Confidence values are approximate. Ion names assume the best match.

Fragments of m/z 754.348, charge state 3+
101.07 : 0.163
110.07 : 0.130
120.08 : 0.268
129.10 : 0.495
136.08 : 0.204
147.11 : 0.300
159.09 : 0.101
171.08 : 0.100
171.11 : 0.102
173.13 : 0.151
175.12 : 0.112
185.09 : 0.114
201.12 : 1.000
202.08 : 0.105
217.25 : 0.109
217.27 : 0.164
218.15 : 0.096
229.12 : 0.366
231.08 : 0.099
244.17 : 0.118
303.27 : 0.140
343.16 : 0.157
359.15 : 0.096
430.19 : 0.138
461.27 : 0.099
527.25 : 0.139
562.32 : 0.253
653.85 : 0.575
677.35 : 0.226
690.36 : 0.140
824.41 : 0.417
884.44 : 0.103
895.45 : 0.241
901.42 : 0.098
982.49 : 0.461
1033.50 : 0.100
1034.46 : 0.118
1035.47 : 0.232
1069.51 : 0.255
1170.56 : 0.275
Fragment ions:
- 101.07: Imm-Q
- 120.08: Imm-F
- 129.10: y1-18
- 147.11: y1
- 201.12: a2
- 202.08: int(NS)
- 229.12: b2
- 343.16: b3
- 430.19: b4
- 461.27: y4
- 562.32: y5
- 677.35: y6
- 824.41: y7
- 895.45: y8
- 982.49: y9
- 1069.51: y10
- 1170.56: y11
Shortlist:
* DLNSQADSLM(+15.99)TSSAFDTSQVK (0.99)
PTMs: oxidation on M10 | Calculated mass: 2260.0165 Da | Cleavages seen: 12 of 20 | Species: Homo sapiens | Neutral mass: 2260.022 Da | Stretches of unproven order: D1-L2, Q5-M10, S18-V20

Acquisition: The sample was sourced from Homo sapiens. Sample conditions: material: brain tissue; clinical group: control. Enzyme used for proteolysis: trypsin. MS/MS on Q Exactive HF, fragmentation by HCD.